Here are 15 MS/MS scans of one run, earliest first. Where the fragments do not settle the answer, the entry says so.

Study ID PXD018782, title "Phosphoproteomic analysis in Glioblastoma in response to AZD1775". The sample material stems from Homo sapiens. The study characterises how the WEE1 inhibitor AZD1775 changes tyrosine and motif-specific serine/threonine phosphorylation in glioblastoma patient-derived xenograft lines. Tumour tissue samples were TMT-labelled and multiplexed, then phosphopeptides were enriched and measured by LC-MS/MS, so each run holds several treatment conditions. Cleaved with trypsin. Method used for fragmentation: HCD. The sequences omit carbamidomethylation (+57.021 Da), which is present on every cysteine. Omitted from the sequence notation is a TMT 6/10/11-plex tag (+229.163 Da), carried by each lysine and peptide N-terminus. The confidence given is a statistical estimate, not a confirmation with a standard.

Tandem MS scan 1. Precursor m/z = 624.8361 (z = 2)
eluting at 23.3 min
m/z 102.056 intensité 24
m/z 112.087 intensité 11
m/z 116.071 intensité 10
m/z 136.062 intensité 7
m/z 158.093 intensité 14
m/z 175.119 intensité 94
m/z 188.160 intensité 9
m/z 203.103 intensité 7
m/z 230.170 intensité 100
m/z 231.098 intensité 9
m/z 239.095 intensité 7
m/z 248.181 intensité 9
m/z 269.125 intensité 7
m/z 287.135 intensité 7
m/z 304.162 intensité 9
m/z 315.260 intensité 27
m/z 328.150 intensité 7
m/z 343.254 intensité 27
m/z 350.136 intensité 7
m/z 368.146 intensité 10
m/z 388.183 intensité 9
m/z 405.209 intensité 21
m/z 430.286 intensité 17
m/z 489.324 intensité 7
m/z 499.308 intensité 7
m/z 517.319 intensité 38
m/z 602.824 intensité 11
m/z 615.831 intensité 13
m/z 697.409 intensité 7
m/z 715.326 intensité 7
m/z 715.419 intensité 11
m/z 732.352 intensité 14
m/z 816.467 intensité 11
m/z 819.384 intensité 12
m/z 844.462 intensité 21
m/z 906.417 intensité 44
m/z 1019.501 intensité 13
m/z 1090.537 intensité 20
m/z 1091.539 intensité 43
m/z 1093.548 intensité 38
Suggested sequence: ISSPTETER (confidence 0.99)
PTMs: only the fixed ones
Theoretical neutral mass: 1247.6560 Da
Intensity explained: 75%
Organism: Homo sapiens
Peak assignments: 175.119 [y1], 304.162 [y2], 405.209 [y3], 732.352 [y6], 819.384 [y7], 906.417 [y8], 343.254 [b1], 430.286 [b2], 517.319 [b3], 715.419 [b5], 844.462 [b6], 158.093 [y1-NH3], 287.135 [y2-NH3], 388.183 [y3-NH3], 715.326 [y6-NH3], 499.308 [b3-H2O], 697.409 [b5-H2O], 315.260 [a1], 489.324 [a3], 816.467 [a6], 615.831 [parent-H2O^2], 203.103 [int TE-CO], 231.098 [int TE], 328.150 [int PTE], 102.056 [Imm-E], 112.087 [Imm-R-NH3], 230.170 [intact tag]

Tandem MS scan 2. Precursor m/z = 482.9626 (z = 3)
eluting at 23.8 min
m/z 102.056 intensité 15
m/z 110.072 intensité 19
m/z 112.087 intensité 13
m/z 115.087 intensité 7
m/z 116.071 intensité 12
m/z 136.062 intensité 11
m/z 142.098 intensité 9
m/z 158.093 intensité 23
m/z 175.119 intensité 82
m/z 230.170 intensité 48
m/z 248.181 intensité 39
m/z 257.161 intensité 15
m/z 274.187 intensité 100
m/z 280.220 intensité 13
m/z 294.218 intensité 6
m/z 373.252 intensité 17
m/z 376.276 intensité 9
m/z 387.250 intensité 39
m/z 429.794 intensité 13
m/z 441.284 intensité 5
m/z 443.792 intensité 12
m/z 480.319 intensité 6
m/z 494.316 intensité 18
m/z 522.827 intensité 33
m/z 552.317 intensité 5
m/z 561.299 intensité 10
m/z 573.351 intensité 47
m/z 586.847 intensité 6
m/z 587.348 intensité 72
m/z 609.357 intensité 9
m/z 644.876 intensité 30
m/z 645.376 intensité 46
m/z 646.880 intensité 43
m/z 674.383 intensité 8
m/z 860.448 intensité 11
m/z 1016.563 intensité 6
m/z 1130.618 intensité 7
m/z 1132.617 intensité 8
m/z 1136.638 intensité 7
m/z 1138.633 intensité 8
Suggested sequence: KGEITGEVR (confidence 0.50); else KGELTGEVR (confidence 0.50)
Leucine and isoleucine cannot be told apart here.
Peak assignments for the first candidate: 175.119 [y1], 274.187 [y2], 561.299 [y5], 674.383 [y6], 860.448 [y8], 294.218 [b1^2], 387.250 [b3^2], 443.792 [b4^2], 494.316 [b5^2], 522.827 [b6^2], 587.348 [b7^2], 158.093 [y1-NH3], 257.161 [y2-NH3], 102.056 [Imm-E], 112.087 [Imm-R-NH3], 230.170 [intact tag]

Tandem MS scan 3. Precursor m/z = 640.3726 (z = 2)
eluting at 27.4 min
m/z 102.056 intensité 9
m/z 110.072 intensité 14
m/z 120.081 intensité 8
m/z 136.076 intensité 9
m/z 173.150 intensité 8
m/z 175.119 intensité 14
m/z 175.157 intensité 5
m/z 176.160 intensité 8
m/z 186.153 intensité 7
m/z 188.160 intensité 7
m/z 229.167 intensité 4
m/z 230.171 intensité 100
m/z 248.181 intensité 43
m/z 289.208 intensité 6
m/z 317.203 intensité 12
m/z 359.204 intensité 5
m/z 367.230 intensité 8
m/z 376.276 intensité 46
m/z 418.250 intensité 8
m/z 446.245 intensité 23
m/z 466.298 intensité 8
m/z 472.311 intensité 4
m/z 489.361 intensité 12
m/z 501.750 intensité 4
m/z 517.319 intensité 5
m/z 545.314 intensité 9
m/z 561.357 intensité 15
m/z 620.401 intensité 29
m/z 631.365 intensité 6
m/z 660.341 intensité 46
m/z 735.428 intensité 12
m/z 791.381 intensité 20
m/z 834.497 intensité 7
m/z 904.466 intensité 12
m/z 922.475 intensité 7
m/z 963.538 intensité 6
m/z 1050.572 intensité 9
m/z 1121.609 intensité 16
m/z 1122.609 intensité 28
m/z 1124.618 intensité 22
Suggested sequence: SEVDMLK (confidence 0.99)
PTMs: only the fixed ones
Theoretical neutral mass: 1278.7259 Da
Intensity explained: 59%
Peak assignments: 376.276 [y1], 489.361 [y2], 620.401 [y3], 735.428 [y4], 834.497 [y5], 963.538 [y6], 317.203 [b1], 446.245 [b2], 545.314 [b3], 660.341 [b4], 791.381 [b5], 904.466 [b6], 289.208 [a1], 418.250 [a2], 517.319 [a3], 631.365 [parent-H2O^2], 102.056 [Imm-E], 230.171 [intact tag]

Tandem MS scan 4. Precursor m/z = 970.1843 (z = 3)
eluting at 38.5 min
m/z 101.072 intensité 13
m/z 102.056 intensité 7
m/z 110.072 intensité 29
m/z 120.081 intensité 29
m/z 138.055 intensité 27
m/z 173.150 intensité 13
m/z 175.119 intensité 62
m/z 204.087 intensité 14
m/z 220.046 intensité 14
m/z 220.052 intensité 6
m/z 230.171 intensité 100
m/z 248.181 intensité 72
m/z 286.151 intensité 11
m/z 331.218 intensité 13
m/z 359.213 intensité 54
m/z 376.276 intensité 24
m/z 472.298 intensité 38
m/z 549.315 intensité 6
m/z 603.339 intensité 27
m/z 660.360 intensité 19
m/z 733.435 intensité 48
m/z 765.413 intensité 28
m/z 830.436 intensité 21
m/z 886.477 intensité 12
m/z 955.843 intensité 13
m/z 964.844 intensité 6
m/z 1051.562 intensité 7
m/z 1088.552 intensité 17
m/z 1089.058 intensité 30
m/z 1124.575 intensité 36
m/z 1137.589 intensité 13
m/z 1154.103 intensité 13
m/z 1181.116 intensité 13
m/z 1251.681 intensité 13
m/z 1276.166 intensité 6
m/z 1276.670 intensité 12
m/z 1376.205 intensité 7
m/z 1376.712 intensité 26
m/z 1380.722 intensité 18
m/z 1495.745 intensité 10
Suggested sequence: ELMGPWNKDEISTTDAIFVQR (confidence 0.90)
PTMs: only the fixed ones
Theoretical neutral mass: 2907.5206 Da
Intensity explained: 57%
Organism: Homo sapiens
Peak assignments: 175.119 [y1], 549.315 [y4], 733.435 [y6], 1137.589 [y10], 359.213 [b1], 472.298 [b2], 603.339 [b3], 660.360 [b4], 765.413 [b9^2], 886.477 [b11^2], 1088.552 [b15^2], 286.151 [y2-NH3], 331.218 [a1], 101.072 [Imm-Q], 102.056 [Imm-E], 120.081 [Imm-F], 230.171 [intact tag], 1089.058 [b15^2 isotope]

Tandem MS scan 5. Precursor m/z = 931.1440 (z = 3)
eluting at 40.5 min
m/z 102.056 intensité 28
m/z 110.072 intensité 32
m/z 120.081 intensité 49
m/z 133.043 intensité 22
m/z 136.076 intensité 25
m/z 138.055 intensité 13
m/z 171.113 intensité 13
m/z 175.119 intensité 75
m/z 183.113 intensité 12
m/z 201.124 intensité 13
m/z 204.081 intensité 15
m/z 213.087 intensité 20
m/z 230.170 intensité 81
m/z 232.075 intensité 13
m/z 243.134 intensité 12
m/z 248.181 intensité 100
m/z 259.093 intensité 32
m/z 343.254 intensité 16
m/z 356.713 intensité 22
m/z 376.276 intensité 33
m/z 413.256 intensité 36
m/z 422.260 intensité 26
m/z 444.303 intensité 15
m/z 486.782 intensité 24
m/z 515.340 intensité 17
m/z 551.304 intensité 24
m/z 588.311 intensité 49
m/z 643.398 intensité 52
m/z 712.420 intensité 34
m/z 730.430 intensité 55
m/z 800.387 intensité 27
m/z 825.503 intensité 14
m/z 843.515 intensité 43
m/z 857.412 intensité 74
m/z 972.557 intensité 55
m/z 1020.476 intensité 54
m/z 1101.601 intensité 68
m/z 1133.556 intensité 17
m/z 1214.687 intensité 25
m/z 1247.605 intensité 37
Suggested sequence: ITAQSIEELCAVNLYGPDAQVDR (confidence 0.99)
PTMs: only the fixed ones
Theoretical neutral mass: 2790.4061 Da
Intensity explained: 74%
Organism: Homo sapiens
Peak assignments: 175.119 [y1], 588.311 [y5], 800.387 [y7], 857.412 [y8], 1020.476 [y9], 1133.556 [y10], 1247.605 [y11], 343.254 [b1], 444.303 [b2], 515.340 [b3], 643.398 [b4], 730.430 [b5], 843.515 [b6], 972.557 [b7], 1101.601 [b8], 1214.687 [b9], 712.420 [b5-H2O], 825.503 [b6-H2O], 171.113 [int AV], 183.113 [int SI-H2O], 201.124 [int SI], 204.081 [int CA-CO], 213.087 [int PD], 232.075 [int CA], 243.134 [int IE], 259.093 [int EE], 102.056 [Imm-E], 133.043 [Imm-C(cam)], 136.076 [Imm-Y], 230.170 [intact tag]

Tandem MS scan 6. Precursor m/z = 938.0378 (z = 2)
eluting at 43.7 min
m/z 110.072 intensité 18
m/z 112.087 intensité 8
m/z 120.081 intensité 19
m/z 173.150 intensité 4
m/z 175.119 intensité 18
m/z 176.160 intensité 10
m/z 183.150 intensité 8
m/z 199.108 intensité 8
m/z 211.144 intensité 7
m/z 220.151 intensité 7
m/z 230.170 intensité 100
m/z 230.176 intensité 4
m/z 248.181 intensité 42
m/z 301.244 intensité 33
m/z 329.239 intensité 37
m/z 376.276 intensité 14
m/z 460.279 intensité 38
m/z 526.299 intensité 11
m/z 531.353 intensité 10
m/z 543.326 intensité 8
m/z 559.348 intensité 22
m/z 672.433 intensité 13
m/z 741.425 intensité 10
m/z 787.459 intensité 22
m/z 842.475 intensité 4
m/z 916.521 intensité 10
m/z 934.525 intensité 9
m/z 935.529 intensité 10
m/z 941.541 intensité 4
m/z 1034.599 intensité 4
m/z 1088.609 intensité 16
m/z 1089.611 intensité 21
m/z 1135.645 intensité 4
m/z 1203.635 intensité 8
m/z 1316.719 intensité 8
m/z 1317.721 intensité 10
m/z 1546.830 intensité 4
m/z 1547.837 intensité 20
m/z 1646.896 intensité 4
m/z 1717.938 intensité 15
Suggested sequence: VMVLDFVTPTPLGTR (confidence 0.99)
PTMs: only the fixed ones
Theoretical neutral mass: 1874.0538 Da
Intensity explained: 76%
Organism: Homo sapiens
Peak assignments: 175.119 [y1], 543.326 [y5], 741.425 [y7], 842.475 [y8], 941.541 [y9], 1088.609 [y10], 1203.635 [y11], 1316.719 [y12], 1546.830 [y14], 329.239 [b1], 460.279 [b2], 559.348 [b3], 672.433 [b4], 787.459 [b5], 934.525 [b6], 526.299 [y5-NH3], 916.521 [b6-H2O], 301.244 [a1], 531.353 [a3], 183.150 [int PL-CO], 199.108 [int TP], 211.144 [int PL], 112.087 [Imm-R-NH3], 120.081 [Imm-F], 230.170 [intact tag], 935.529 [b6 isotope], 1089.611 [y10 isotope], 1317.721 [y12 isotope]

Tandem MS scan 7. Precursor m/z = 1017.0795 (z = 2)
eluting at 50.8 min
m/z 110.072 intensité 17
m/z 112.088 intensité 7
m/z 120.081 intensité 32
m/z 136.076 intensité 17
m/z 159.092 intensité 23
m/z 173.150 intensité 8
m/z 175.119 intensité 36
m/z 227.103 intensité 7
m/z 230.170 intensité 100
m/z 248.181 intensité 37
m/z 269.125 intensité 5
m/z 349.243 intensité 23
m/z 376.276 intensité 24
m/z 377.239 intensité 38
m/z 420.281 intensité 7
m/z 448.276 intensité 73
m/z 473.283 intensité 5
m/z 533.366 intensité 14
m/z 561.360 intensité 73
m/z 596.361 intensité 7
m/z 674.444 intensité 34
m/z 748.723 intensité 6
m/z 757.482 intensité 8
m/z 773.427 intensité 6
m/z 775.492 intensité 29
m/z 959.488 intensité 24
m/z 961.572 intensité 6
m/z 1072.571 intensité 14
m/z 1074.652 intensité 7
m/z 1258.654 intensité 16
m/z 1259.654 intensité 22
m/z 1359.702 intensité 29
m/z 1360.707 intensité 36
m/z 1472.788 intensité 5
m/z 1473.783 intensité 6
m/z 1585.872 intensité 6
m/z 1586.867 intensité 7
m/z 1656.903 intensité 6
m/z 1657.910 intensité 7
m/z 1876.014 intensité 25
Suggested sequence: FALITWIGENVSGLQR (confidence 0.99)
PTMs: only the fixed ones
Theoretical neutral mass: 2032.1309 Da
Intensity explained: 82%
Organism: Homo sapiens
Peak assignments: 175.119 [y1], 473.283 [y4], 773.427 [y7], 959.488 [y9], 1072.571 [y10], 1258.654 [y11], 1359.702 [y12], 1472.788 [y13], 1585.872 [y14], 1656.903 [y15], 377.239 [b1], 448.276 [b2], 561.360 [b3], 674.444 [b4], 775.492 [b5], 961.572 [b6], 1074.652 [b7], 757.482 [b5-H2O], 349.243 [a1], 420.281 [a2], 533.366 [a3], 112.088 [Imm-R-NH3], 120.081 [Imm-F], 159.092 [Imm-W], 230.170 [intact tag], 1259.654 [y11 isotope], 1360.707 [y12 isotope], 1473.783 [y13 isotope], 1586.867 [y14 isotope], 1657.910 [y15 isotope]

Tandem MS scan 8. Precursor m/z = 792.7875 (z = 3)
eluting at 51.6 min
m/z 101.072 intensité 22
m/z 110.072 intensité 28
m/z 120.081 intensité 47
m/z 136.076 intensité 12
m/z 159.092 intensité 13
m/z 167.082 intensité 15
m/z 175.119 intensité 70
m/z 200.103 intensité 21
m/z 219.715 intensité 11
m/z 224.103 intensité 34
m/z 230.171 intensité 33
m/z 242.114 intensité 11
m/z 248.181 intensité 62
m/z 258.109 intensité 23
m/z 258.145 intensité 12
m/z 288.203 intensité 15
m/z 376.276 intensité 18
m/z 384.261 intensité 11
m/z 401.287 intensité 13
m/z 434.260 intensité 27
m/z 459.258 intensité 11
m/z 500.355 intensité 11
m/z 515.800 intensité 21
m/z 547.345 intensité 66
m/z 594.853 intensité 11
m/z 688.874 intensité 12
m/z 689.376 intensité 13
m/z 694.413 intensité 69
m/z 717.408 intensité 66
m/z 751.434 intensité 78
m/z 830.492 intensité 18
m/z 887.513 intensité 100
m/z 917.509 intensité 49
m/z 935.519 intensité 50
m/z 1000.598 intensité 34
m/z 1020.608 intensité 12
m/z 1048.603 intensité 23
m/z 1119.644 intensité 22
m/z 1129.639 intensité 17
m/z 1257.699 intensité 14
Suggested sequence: GFLFGPSLAQELGLGCVLIR (confidence 0.99)
PTMs: only the fixed ones
Theoretical neutral mass: 2375.3238 Da
Intensity explained: 80%
Organism: Homo sapiens
Peak assignments: 175.119 [y1], 288.203 [y2], 401.287 [y3], 500.355 [y4], 717.408 [y6], 830.492 [y7], 887.513 [y8], 1000.598 [y9], 1129.639 [y10], 1257.699 [y11], 434.260 [b2], 547.345 [b3], 694.413 [b4], 751.434 [b5], 935.519 [b7], 1048.603 [b8], 1119.644 [b9], 384.261 [y3-NH3], 917.509 [b7-H2O], 1020.608 [a8], 200.103 [int AQ], 224.103 [int GPS-H2O], 242.114 [int GPS], 258.109 [int QE], 101.072 [Imm-Q], 120.081 [Imm-F], 230.171 [intact tag]

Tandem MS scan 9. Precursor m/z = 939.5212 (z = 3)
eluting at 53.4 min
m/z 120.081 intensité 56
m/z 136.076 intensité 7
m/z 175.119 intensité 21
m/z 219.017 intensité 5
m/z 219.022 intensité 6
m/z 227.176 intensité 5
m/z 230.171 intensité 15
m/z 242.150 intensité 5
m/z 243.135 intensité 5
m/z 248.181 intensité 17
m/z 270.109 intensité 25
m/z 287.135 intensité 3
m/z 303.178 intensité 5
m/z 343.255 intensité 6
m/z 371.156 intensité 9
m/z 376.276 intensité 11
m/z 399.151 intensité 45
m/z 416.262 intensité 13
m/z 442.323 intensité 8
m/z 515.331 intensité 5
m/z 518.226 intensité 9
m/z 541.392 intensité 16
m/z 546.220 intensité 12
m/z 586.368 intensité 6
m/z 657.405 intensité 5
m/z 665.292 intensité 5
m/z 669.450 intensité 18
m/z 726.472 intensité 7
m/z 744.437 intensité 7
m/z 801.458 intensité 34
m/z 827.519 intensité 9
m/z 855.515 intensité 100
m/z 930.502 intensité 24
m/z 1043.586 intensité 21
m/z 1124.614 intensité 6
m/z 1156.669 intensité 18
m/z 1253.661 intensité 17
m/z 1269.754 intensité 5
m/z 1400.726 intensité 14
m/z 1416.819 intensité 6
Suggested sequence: IVVQGEPGDEFFIILEGSAAVLQR (confidence 0.99)
PTMs: only the fixed ones
Theoretical neutral mass: 2815.5323 Da
Intensity explained: 89%
Organism: Homo sapiens
Peak assignments: 175.119 [y1], 303.178 [y2], 416.262 [y3], 515.331 [y4], 586.368 [y5], 657.405 [y6], 744.437 [y7], 801.458 [y8], 930.502 [y9], 1043.586 [y10], 1156.669 [y11], 1269.754 [y12], 1416.819 [y13], 343.255 [b1], 442.323 [b2], 541.392 [b3], 669.450 [b4], 726.472 [b5], 855.515 [b6], 1124.614 [b9], 1253.661 [b10], 1400.726 [b11], 827.519 [a6], 227.176 [int II], 242.150 [int LQ], 243.135 [int LE], 270.109 [int PGD], 287.135 [int GSAA], 399.151 [int EPGD], 546.220 [int PGDEF], 120.081 [Imm-F], 230.171 [intact tag]

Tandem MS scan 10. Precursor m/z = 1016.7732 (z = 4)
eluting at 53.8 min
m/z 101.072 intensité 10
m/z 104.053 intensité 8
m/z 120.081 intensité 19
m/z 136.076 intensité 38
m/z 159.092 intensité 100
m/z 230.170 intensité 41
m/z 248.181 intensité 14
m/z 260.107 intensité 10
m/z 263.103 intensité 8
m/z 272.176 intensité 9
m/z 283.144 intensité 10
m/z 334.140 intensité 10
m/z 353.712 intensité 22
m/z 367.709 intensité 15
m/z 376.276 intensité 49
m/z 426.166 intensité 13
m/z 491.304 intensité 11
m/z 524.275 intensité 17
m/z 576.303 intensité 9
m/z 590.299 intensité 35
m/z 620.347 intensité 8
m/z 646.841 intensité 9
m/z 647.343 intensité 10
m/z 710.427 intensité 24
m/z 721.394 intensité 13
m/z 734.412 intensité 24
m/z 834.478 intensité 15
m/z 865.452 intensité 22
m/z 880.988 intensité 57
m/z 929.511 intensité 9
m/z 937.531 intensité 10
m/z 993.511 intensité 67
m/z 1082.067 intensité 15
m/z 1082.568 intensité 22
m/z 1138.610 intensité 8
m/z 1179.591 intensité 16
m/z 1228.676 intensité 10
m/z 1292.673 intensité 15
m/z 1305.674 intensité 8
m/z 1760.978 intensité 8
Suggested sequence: FM[Oxidation]PIMQWLYFDALECLPEDKEVLTEDK (confidence 0.99)
PTMs: oxidation on M2
Theoretical neutral mass: 4063.0641 Da
Intensity explained: 83%
Organism: Homo sapiens
Peak assignments: 376.276 [y1], 491.304 [y2], 620.347 [y3], 721.394 [y4], 834.478 [y5], 710.427 [y8^2], 1760.978 [y11], 880.988 [y11^2], 937.531 [y12^2], 1082.067 [y14^2], 1138.610 [y15^2], 524.275 [b2], 734.412 [b4], 865.452 [b5], 993.511 [b6], 1179.591 [b7], 1292.673 [b8], 929.511 [b6-CH4SO], 1228.676 [b8-CH4SO], 260.107 [int MQ], 263.103 [int FD], 334.140 [int FDA], 426.166 [int YFD], 101.072 [Imm-Q], 104.053 [Imm-M], 120.081 [Imm-F], 136.076 [Imm-Y], 159.092 [Imm-W], 230.170 [intact tag], 1082.568 [y14^2 isotope]

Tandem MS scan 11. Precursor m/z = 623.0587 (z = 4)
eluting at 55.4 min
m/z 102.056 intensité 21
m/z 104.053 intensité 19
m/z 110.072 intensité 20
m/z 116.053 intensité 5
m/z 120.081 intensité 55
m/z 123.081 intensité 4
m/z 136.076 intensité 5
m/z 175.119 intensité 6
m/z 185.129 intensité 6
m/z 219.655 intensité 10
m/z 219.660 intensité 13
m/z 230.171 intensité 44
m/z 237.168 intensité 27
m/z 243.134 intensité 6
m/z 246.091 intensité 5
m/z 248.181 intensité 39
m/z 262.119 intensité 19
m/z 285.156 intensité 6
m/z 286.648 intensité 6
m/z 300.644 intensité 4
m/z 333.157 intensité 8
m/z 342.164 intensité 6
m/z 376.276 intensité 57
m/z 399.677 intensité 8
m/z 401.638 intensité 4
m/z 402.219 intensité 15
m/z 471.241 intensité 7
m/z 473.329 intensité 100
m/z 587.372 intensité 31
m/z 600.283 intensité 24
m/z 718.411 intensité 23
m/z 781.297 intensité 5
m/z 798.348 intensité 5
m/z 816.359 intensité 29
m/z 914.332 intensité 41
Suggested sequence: GDS[Phospho]ETDLEALFNAVMNPK (confidence 0.90)
PTMs: phosphorylation on S3
Theoretical neutral mass: 2488.1963 Da
Intensity explained: 80%
Organism: Homo sapiens
Peak assignments: 376.276 [y1], 473.329 [y2], 237.168 [y2^2], 587.372 [y3], 718.411 [y4], 402.219 [b2], 914.332 [b6], 471.241 [b3-H3PO4], 600.283 [b4-H3PO4], 781.297 [b5-H2O], 816.359 [b6-H3PO4], 185.129 [int AL], 243.134 [int LE], 246.091 [int MN], 262.119 [int FN], 285.156 [int NAV], 333.157 [int FNA], 102.056 [Imm-E], 104.053 [Imm-M], 120.081 [Imm-F], 230.171 [intact tag]

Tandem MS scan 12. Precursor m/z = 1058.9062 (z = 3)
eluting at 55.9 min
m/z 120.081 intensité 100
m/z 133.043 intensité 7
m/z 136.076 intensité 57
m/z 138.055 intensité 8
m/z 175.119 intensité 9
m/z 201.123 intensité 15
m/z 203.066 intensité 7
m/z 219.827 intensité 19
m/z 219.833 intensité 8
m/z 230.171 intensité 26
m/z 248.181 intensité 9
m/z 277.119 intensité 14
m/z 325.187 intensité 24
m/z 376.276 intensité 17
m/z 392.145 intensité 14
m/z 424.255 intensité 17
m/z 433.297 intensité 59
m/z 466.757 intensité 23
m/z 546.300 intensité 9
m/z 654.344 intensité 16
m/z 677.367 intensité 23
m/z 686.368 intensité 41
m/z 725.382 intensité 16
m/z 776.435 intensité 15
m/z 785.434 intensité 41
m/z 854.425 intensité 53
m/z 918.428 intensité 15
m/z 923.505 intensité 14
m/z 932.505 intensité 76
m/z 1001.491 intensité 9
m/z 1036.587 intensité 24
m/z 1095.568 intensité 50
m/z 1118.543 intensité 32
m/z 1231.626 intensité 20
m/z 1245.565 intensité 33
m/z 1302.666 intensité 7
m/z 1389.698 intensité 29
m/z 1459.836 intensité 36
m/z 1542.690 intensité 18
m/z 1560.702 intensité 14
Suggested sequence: NNIDVFYFSCLIPLNVLFVEDGK (confidence 0.99)
PTMs: only the fixed ones
Theoretical neutral mass: 3173.6877 Da
Intensity explained: 61%
Organism: Homo sapiens
Peak assignments: 376.276 [y1], 433.297 [y2], 677.367 [y4], 776.435 [y5], 923.505 [y6], 1036.587 [y7], 1459.836 [y11], 686.368 [b4], 785.434 [b5], 932.505 [b6], 1095.568 [b7], 325.187 [int PLN], 424.255 [int PLNV], 120.081 [Imm-F], 133.043 [Imm-C(cam)], 136.076 [Imm-Y], 230.171 [intact tag]
Looks chimeric with: GFGYAEFEDLDSLLSALSLNEESLGNR [z=3] - 175.119 [y1], 546.300 [y5], 654.344 [b4], 725.382 [b5], 854.425 [b6], 918.428 [y8], 1001.491 [b7], 1118.543 [y10], 1231.626 [y11], 1245.565 [b9], 1302.666 [y12], 1389.698 [y13], 1560.702 [b12]

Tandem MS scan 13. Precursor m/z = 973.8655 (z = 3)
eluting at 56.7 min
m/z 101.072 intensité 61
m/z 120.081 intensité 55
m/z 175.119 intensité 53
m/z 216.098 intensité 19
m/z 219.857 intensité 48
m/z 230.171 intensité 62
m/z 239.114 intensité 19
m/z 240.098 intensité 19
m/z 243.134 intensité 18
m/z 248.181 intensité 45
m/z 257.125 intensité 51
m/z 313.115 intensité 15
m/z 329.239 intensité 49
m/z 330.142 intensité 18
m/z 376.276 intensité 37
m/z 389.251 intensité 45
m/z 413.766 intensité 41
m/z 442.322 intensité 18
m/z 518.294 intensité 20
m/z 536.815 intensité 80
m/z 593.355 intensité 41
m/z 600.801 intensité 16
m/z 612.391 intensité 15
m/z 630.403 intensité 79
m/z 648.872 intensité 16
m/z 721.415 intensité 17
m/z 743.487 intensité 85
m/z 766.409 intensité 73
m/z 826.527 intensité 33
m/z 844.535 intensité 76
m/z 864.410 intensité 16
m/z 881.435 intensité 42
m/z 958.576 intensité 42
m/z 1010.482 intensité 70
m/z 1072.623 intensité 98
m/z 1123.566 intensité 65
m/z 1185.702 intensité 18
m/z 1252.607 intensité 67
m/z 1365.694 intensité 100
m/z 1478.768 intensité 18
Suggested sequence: VISTITNNIQQIIEIEDTFETLR (confidence 0.99)
PTMs: only the fixed ones
Theoretical neutral mass: 2918.5804 Da
Intensity explained: 78%
Organism: Homo sapiens
Peak assignments: 175.119 [y1], 389.251 [y3], 518.294 [y4], 766.409 [y6], 881.435 [y7], 1010.482 [y8], 1123.566 [y9], 1252.607 [y10], 1365.694 [y11], 1478.768 [y12], 329.239 [b1], 442.322 [b2], 630.403 [b4], 743.487 [b5], 844.535 [b6], 958.576 [b7], 1072.623 [b8], 1185.702 [b9], 864.410 [y7-NH3], 612.391 [b4-H2O], 826.527 [b6-H2O], 216.098 [int TN], 243.134 [int IE], 257.125 [int QQ], 330.142 [int TNN], 101.072 [Imm-Q], 120.081 [Imm-F], 230.171 [intact tag]

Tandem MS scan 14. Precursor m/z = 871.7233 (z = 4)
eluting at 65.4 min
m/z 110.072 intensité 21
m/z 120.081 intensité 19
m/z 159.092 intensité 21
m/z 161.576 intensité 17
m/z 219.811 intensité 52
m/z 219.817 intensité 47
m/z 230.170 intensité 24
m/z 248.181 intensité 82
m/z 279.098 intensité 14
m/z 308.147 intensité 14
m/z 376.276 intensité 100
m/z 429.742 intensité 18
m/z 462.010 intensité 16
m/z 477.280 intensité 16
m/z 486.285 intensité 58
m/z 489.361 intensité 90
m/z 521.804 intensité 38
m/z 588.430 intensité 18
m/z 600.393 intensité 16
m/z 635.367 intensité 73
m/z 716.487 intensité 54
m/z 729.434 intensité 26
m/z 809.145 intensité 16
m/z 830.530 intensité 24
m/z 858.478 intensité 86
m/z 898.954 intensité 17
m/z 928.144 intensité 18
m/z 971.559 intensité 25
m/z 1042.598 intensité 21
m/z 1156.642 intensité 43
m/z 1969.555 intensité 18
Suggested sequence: LGTVEELANLAAFLCSDYASWINGAVIK (confidence 0.90)
PTMs: only the fixed ones
Theoretical neutral mass: 3482.8525 Da
Intensity explained: 53%
Organism: Homo sapiens
Peak assignments: 376.276 [y1], 489.361 [y2], 588.430 [y3], 716.487 [y5], 830.530 [y6], 600.393 [b4], 729.434 [b5], 858.478 [b6], 971.559 [b7], 1042.598 [b8], 1156.642 [b9], 279.098 [int DY], 120.081 [Imm-F], 159.092 [Imm-W], 230.170 [intact tag]

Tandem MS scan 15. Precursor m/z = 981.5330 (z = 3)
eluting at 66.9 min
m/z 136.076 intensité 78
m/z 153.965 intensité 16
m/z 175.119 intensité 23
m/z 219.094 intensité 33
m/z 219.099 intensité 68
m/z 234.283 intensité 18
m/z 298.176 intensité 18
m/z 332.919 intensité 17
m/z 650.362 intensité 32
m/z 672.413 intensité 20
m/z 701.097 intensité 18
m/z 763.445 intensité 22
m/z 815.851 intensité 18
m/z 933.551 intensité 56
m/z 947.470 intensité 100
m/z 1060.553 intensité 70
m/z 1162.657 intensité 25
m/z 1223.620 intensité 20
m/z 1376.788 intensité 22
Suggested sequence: LDTLCDLYETLTITQAVIFINTR (confidence 0.45); else LDTLCDLYETLTITQAVIFLNTR (confidence 0.45)
Leucine and isoleucine cannot be told apart here.
Peak assignments for the first candidate: 175.119 [y1], 650.362 [y5], 763.445 [y6], 933.551 [y8], 1162.657 [y10], 1376.788 [y12], 672.413 [b4], 947.470 [b6], 1060.553 [b7], 1223.620 [b8], 136.076 [Imm-Y]